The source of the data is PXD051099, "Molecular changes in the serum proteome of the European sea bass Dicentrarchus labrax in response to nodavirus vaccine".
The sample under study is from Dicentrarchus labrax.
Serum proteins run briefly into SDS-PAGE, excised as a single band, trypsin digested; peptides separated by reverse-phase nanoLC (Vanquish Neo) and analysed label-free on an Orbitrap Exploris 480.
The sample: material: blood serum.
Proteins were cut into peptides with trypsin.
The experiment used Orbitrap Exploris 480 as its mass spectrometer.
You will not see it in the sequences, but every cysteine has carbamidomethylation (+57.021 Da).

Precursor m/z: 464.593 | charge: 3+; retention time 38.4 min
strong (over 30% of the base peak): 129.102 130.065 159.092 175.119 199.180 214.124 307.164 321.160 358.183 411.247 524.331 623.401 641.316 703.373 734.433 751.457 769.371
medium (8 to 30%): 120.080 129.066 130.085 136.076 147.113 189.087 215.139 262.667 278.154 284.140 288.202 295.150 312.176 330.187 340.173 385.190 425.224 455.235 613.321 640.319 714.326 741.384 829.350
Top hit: RGGSPWQVLVHR
Assignment confidence: very strong, 99%
Chemical formula: C62H98N22O15 | Monoisotopic mass: 1390.7582 Da | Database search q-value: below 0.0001 | Species: Dicentrarchus labrax
Annotated peaks:
  175.119 y1
  312.176 y2
  411.247 y3
  524.331 y4
  262.667 y4^2+
  623.401 y5
  751.457 y6
  358.183 b4
  455.235 b5
  641.316 b6
  321.160 b6^2+
  769.371 b7
  385.190 b7^2+
  295.150 y2-NH3
  734.433 y6-NH3
  340.173 b4-H2O
  330.187 a4
  613.321 a6
  284.140 internal-PW
  159.092 W immonium